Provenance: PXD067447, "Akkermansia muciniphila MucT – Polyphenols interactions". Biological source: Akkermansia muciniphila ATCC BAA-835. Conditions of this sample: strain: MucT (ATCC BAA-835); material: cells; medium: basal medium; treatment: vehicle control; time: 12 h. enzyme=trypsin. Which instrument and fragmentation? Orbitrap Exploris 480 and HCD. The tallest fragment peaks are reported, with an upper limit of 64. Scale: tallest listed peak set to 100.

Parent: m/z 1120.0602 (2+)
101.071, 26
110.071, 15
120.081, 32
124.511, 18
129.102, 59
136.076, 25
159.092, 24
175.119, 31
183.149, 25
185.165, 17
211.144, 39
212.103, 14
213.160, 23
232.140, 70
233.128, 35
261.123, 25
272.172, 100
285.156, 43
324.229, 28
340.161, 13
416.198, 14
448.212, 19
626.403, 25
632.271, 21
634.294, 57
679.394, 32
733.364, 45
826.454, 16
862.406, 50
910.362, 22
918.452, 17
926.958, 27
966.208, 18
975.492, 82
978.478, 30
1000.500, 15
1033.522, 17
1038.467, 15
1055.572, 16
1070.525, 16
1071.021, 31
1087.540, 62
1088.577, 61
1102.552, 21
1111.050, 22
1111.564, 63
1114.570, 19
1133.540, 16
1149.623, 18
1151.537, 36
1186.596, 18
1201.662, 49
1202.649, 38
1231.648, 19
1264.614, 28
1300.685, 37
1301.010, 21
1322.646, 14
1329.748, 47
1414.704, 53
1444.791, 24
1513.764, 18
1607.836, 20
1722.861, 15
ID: VGQMTDYDKLILEVWTDGR - secure, 99%
Monoisotopic mass: 2238.0991 Da
Bond coverage: 16 of 18
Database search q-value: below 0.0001
Taxon: Akkermansia muciniphila
Order not fixed by the main ion series: G2-Q3, T16-D17
Peak assignments:
101.071,immonium Q
129.102,a2
136.076,immonium Y
159.092,immonium W
175.119,y1
232.140,y2
285.156,b3
416.198,b4
448.212,y4
632.271,b6
634.294,y5
733.364,y6
862.406,y7
910.362,b8
975.492,y8
1038.467,b9
1070.525,y18^2
1071.021,y18^2 13C
1088.577,y9
1111.050,prec-18^2
1133.540,b10-18
1151.537,b10
1201.662,y10
1264.614,b11
1329.748,y11
1444.791,y12
1607.836,y13
1722.861,y14